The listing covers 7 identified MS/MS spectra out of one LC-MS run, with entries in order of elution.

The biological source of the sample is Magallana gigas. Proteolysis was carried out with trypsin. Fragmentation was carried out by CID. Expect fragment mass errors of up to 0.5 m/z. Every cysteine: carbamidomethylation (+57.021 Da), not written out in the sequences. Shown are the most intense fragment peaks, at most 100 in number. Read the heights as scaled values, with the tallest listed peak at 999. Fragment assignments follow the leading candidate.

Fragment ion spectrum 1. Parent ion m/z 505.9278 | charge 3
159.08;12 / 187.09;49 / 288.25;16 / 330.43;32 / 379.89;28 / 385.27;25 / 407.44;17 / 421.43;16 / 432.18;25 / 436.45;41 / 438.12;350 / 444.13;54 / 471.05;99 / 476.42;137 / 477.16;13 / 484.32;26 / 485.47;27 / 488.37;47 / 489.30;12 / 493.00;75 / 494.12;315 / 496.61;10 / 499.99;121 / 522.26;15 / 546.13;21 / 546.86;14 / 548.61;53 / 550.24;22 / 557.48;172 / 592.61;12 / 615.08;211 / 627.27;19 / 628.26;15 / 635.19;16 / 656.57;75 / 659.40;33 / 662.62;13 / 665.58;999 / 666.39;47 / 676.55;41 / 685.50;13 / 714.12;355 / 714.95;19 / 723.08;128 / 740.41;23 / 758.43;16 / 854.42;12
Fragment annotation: {"y11++": 665.58, "y12-H2O++": 714.12, "y11-H2O+++": 438.12, "y10++": 615.08, "y9++": 557.48, "y12-H2O+++": 476.42, "y12++": 723.08, "precursor-H2O+++": 499.99, "y8++": 493.00, "y11+++": 444.13, "b2": 187.09, "y7++": 436.45, "b12-H2O++": 676.55, "y5": 659.40, "y5++": 330.43, "b4-H2O": 385.27}
Call: ADTDELLVHDFLK
ID confidence: 99%
Alternative assignments: n/a

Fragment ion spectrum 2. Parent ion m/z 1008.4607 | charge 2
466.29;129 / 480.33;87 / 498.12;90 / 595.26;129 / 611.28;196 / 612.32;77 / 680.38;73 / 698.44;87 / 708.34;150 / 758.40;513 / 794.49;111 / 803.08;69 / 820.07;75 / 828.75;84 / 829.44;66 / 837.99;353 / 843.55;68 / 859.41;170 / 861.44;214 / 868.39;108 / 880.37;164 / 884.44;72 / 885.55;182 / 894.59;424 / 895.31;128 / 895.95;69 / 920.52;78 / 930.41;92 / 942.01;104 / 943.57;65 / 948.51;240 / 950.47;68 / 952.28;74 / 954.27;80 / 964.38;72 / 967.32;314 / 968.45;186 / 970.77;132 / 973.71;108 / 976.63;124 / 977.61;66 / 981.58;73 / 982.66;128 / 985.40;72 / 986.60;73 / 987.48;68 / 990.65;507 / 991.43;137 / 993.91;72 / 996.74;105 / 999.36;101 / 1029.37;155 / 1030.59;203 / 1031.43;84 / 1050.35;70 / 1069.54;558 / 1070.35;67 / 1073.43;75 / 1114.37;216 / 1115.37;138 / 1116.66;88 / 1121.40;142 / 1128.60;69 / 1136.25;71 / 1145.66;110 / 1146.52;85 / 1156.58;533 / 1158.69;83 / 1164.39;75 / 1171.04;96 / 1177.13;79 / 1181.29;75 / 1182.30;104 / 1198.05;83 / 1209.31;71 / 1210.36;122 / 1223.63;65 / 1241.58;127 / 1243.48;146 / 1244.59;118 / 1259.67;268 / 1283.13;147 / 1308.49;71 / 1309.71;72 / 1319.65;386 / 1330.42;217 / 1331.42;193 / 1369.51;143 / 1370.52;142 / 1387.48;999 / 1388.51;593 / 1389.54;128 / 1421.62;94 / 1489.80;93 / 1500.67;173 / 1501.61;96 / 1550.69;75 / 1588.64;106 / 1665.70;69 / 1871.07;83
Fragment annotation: {"y13": 1387.48, "y13 isotope": 1388.51, "y17++": 894.59, "y16++": 837.99, "y9": 967.32, "y12": 1330.42, "y10": 1114.37, "b6-H2O": 611.28, "y12 isotope": 1331.42, "y9 isotope": 968.45, "y14": 1500.67, "y8": 880.37, "y6": 708.34, "y11": 1243.48, "y13-H2O": 1369.51, "y13-H2O isotope": 1370.52, "y10 isotope": 1115.37, "y4": 466.29, "y5": 595.26, "y11 isotope": 1244.59, "y15++": 794.49, "precursor-H2O++": 999.36, "y14 isotope": 1501.61, "b14": 1421.62, "b5-H2O": 498.12, "b6-H2O isotope": 612.32, "b15": 1550.69, "b9-H2O": 884.44, "b13": 1308.49, "b16": 1665.70, "y9-NH3": 950.47}
Call: DILSSIGSEM(ox)SGDLEDGFK
ID confidence: 99%
Alternative assignments: n/a

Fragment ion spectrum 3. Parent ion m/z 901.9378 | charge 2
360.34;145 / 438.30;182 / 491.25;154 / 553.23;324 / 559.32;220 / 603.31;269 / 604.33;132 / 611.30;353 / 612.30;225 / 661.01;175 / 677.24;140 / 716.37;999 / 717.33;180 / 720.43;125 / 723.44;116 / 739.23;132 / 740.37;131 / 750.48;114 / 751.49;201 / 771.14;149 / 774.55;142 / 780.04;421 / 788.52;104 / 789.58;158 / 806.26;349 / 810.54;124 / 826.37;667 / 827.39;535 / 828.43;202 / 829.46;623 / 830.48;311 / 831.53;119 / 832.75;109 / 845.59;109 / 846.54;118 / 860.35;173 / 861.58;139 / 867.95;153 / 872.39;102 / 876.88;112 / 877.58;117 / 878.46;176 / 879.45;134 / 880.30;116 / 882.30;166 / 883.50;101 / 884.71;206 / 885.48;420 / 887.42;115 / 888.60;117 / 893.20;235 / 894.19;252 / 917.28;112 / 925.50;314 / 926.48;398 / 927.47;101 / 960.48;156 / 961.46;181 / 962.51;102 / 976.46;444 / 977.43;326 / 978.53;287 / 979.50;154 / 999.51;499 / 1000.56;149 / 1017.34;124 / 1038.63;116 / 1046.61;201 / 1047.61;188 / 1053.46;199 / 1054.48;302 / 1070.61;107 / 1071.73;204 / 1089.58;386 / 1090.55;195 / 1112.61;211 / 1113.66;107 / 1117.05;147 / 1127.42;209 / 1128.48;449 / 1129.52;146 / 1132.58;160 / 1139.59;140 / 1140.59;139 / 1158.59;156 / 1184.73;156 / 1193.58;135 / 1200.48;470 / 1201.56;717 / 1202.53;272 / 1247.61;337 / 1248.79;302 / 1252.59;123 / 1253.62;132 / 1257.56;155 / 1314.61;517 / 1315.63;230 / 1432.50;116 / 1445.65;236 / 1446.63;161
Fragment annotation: {"y7": 826.37, "y10": 1200.48, "y5": 611.30, "y8": 925.50, "b5": 603.31, "precursor-H2O++": 893.20, "b9-H2O": 1046.61, "y9": 1053.46, "b7": 878.46, "b7-H2O": 860.35, "b8-NH3": 960.48, "y13++": 771.14, "y6": 739.23, "b5 isotope": 604.33, "b6": 750.48}
Call: FDINIFQVSQGDYTR
ID confidence: 90%
Alternative assignments: n/a

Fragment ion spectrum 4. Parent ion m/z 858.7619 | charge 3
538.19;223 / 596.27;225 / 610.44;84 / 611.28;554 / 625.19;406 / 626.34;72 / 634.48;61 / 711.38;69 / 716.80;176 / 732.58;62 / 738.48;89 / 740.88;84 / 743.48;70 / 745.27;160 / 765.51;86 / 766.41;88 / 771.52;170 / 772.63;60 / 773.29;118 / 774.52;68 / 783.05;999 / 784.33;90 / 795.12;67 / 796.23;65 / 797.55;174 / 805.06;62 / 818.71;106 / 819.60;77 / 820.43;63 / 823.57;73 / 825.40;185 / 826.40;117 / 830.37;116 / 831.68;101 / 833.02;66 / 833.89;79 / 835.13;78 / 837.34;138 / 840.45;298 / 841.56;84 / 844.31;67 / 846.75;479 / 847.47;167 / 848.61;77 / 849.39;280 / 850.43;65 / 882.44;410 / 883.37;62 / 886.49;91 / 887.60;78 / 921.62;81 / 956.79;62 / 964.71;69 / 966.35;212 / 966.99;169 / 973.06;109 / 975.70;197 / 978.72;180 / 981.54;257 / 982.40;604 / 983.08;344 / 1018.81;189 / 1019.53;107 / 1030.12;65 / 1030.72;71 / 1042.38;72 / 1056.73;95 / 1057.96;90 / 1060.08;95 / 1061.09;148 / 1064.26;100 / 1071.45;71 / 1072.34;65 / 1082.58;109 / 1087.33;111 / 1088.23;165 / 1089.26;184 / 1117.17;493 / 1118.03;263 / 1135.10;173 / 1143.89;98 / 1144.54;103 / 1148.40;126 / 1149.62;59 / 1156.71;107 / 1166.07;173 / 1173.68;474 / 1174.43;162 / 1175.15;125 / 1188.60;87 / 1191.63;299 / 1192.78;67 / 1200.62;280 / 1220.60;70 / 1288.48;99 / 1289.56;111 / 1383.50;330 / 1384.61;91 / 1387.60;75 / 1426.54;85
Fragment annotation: {"y18++": 982.40, "b6": 611.28, "b16++": 846.75, "y8": 882.44, "y5": 625.19, "b13": 1383.50, "y11": 1191.63, "b23++": 1200.62, "y9": 981.54, "y11++": 596.27, "y4": 538.19, "b19++": 975.70, "y7": 825.40, "b15++": 797.55, "b22-H2O++": 1135.10, "y7 isotope": 826.40, "b22++": 1144.54, "b13 isotope": 1384.61, "y6": 738.48, "b14++": 740.88, "y5 isotope": 626.34, "b12": 1220.60, "y11 isotope": 1192.78, "y8 isotope": 883.37}
Call: LADDPVPDDPQGYPIVGSISSYIR
ID confidence: 90%
Alternative assignments: n/a

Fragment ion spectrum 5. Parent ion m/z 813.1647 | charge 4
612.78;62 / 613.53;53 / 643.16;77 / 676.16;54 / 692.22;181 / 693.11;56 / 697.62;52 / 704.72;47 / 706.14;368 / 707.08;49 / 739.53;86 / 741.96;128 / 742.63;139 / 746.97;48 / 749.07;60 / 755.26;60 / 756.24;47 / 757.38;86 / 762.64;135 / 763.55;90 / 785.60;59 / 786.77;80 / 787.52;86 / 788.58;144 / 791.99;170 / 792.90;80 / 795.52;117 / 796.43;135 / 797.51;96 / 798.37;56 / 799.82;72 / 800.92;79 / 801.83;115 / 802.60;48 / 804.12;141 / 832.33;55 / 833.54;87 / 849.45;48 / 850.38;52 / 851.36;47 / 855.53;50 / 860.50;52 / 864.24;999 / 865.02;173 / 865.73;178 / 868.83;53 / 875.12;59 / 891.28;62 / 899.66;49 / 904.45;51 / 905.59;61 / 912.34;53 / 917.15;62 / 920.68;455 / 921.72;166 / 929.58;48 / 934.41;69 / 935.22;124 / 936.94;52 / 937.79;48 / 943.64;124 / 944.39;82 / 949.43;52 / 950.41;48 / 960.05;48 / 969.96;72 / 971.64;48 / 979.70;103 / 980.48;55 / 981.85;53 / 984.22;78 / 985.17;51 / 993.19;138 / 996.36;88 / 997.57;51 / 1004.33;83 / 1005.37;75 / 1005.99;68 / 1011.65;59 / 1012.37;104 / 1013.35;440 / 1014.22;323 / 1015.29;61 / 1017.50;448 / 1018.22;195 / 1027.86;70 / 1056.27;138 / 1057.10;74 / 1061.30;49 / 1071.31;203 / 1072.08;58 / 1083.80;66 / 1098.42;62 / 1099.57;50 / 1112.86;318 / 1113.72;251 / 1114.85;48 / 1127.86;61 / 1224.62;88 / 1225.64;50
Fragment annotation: {"y15++": 864.24, "y16++": 920.68, "y25+++": 1017.50, "y17++": 1013.35, "b11++": 706.14, "y18++": 1071.31, "b12++": 762.64, "y8": 943.64, "y24+++": 979.70, "b8": 996.36, "b10": 1224.62, "b10 isotope": 1225.64, "b7": 849.45}
Call: AELEKDYM(ox)IDWITNQVVQNITPDLEKK
ID confidence: 99%
Alternative assignments: n/a

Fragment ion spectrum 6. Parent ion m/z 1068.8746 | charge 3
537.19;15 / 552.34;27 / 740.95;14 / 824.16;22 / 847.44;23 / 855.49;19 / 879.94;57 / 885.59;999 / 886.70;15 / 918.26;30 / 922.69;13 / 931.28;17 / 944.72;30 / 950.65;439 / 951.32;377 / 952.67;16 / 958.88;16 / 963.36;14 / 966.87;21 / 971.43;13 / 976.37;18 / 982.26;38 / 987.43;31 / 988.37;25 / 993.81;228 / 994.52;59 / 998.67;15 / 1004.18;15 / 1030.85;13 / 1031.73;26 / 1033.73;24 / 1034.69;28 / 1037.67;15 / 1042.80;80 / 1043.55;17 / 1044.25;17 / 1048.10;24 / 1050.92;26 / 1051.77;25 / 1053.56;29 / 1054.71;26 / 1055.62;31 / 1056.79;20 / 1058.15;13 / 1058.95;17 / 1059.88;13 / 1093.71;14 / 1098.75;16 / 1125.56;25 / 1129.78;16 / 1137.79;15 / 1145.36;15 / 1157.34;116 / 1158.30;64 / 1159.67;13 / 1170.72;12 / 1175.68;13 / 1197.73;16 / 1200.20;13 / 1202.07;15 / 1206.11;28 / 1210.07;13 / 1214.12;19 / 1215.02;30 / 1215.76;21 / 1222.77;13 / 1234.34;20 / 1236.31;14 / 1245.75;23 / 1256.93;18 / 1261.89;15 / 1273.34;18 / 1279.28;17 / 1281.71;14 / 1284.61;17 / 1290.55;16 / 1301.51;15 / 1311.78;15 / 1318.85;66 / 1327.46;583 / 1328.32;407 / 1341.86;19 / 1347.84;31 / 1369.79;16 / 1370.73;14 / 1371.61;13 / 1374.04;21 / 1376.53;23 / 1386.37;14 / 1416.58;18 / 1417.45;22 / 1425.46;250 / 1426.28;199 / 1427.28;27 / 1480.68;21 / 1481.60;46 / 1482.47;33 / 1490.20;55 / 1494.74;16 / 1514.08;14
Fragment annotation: {"y23+++": 885.59, "y23++": 1327.46, "y25+++": 950.65, "y25++": 1425.46, "y26+++": 993.81, "y20++": 1157.34, "b5": 552.34}
Call: LIEPVPQDGFFNNLNHPDWGAVDDILIR
ID confidence: 90%
Alternative assignments: n/a

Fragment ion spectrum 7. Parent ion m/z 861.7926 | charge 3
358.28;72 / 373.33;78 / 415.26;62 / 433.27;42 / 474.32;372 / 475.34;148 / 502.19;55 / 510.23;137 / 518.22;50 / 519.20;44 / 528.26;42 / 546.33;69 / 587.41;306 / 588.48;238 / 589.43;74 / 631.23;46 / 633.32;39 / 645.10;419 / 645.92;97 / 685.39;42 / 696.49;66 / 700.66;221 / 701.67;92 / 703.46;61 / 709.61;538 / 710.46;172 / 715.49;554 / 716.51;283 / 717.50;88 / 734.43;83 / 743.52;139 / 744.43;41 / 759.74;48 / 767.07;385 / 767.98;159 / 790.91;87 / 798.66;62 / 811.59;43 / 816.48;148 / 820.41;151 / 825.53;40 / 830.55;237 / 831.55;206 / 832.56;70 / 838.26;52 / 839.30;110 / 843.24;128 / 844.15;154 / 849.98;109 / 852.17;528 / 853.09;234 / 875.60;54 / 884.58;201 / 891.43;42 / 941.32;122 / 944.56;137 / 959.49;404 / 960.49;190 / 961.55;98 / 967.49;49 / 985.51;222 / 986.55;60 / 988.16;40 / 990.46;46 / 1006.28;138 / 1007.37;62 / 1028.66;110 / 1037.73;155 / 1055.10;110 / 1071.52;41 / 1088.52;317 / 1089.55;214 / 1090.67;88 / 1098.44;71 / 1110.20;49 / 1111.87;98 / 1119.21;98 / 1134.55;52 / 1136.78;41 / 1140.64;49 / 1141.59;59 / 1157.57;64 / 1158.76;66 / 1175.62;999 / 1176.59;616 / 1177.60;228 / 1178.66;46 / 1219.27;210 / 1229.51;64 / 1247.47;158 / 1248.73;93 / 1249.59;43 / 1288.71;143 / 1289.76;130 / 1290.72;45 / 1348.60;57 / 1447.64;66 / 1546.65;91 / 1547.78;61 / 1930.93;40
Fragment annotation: {"b20++": 1175.62, "y8": 985.51, "b21++": 1219.27, "y15++": 884.58, "b18++": 1037.73, "y14++": 820.41, "b7": 816.48, "b13++": 743.52, "y4": 510.23, "b8 or b16++": 944.56, "y16++": 941.32, "y18++": 1055.10, "b18-H2O++": 1028.66, "y19++": 1111.87, "b19++": 1119.21, "b14-H2O++": 790.91, "b13-H2O++": 734.43, "y9": 1098.44, "y6": 696.49, "b6": 703.46, "y8 isotope": 986.55, "y15-H2O++": 875.60, "y8-H2O": 967.49, "b19-H2O++": 1110.20, "b10": 1140.64, "y17++": 990.46, "b6-H2O": 685.39, "b17++": 988.16}
Call: TFILEVLKPVEDTLECSVYLSK
ID confidence: 99%
Alternative assignments: n/a